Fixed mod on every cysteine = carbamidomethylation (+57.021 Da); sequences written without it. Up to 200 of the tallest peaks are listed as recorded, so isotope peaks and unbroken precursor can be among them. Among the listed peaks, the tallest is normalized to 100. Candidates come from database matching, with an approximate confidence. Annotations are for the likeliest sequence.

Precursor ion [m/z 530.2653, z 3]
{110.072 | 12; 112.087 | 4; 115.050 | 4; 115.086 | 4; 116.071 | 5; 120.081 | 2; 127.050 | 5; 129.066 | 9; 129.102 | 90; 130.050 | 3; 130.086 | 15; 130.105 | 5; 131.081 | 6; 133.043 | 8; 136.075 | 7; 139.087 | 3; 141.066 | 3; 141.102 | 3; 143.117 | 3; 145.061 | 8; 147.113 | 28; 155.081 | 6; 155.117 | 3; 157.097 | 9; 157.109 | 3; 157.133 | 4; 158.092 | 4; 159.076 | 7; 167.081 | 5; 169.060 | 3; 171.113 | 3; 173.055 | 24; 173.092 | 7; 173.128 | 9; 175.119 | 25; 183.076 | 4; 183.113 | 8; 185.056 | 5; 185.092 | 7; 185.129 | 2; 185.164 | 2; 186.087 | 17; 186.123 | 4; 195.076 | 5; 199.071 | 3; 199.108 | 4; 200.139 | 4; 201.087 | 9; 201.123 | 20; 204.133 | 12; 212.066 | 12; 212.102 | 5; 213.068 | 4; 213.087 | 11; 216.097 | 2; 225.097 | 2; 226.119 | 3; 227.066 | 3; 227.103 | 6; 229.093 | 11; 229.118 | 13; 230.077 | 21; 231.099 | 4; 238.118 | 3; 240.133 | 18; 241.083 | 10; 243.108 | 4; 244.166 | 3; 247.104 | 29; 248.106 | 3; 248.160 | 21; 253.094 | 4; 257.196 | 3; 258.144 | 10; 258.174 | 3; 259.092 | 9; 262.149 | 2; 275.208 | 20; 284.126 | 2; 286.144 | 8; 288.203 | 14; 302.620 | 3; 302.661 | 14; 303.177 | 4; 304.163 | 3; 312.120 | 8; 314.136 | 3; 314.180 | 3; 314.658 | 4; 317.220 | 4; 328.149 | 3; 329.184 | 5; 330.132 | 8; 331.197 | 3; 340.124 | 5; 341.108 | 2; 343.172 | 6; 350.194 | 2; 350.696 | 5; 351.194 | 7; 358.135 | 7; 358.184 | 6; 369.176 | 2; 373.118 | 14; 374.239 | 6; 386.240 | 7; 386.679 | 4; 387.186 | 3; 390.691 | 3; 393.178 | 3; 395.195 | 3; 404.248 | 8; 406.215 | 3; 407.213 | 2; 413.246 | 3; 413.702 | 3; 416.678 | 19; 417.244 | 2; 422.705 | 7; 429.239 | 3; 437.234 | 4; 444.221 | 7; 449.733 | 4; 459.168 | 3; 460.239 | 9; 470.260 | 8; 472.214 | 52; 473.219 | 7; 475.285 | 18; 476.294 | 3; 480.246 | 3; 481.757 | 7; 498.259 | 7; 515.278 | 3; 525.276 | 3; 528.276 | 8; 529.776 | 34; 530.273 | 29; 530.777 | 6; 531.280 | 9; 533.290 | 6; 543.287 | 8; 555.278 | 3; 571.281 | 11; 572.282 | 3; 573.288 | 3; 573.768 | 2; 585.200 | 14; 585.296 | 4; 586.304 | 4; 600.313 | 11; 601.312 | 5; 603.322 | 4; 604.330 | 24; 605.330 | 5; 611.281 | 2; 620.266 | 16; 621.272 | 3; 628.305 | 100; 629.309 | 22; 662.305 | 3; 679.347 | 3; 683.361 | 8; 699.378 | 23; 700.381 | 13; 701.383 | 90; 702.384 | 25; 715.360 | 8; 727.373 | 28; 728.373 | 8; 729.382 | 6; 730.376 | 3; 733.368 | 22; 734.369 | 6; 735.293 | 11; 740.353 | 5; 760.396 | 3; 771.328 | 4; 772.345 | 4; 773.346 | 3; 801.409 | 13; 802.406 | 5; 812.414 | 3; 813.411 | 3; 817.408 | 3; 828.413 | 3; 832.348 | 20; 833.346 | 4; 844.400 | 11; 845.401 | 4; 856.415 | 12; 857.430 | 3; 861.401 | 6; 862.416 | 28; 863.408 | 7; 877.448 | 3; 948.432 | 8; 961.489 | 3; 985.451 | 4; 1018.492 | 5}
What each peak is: b6 (628.31) | y1-H2O (129.10) | b4 (472.21) | y1 (147.11) | b7 (727.37) | y7 (862.42) | y5 (604.33) | a7 (699.38) | b6 M+1 (629.31) | y6 (733.37) | y2 (275.21) | y1-NH3 (130.09) | a7 M+1 (700.38) | b8 (856.42) | y7-H2O (844.40) | a6 (600.31) | b5 (571.28) | y4-H2O(2+) (258.14) | b7 M+1 (728.37) | a5 (543.29) | y6-H2O (715.36) | int(EEA-H2O) (312.12) | int(EEA) (330.13) | y3 (404.25) | b5(2+) (286.14) | b4 M+1 (473.22) | y7-H2O(2+) (422.71) | y3-H2O (386.24) | a4 (444.22) | y4 (533.29) | b3 (343.17) | b7 M+2 (729.38) | y6-H2O(2+) (358.18) | y6 M+1 (734.37) | a6 M+1 (601.31) | y9 (1018.49) | y5 M+1 (605.33) | y1-H2O M+1 (130.11) | b9 (985.45) | b6(2+) (314.66) | imm. R-NH3 (112.09) | y7-H2O M+1 (845.40) | y2-H2O (257.20) | int(EEK) (387.19) | y4-H2O (515.28) | int(EEAE) (459.17) | b5 M+1 (572.28) | y8 (961.49) | int(EEK-H2O) (369.18) | b6-NH3 (611.28)
Peptide: RGEEVGVEEAEEKK (0.99)
Precursor error: +0.0 ppm
Matched intensity: 38%
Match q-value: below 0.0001
Taxon: Echinococcus multilocularis
Neutral mass: 1587.774 Da
Probably co-isolated: LDPDCPDTK, 2+, precursor 530.73. Ions: b2 (229.12) | y2 (248.16) | y4 (460.24) | y5 (620.27) | y6 (735.29) | y7 (832.35)

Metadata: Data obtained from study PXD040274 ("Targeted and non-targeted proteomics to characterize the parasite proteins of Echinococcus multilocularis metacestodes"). The biological material was derived from Echinococcus multilocularis. Vesicle tissue lysed in 8 M urea, reduced, alkylated, short SDS-PAGE, lane cut into five slices, in-gel trypsin digestion; nanoLC C18 40-min gradient on Q Exactive, data-dependent top-10 label-free acquisition. Recorded for this sample: material: metacestode vesicle tissue; method: nanoLC C18, Q Exactive, data-dependent label-free. enzyme=trypsin. The peptide ions were fragmented by HCD.